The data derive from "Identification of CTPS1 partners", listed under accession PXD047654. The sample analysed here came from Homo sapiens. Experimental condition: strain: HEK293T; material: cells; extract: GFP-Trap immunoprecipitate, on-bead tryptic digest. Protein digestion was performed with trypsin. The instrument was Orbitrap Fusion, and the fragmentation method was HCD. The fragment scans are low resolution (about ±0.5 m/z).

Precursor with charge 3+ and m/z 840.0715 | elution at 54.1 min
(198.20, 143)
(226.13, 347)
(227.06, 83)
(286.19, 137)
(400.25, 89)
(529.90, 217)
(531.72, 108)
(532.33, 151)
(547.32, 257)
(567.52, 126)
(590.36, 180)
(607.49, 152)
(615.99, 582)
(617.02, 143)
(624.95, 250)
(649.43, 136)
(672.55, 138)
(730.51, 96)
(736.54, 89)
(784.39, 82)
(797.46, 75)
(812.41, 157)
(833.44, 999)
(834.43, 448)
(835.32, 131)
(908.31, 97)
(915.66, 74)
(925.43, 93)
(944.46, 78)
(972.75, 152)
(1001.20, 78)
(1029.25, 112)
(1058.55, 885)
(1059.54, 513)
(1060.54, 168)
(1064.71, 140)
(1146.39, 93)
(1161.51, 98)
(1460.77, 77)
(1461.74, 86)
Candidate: unknown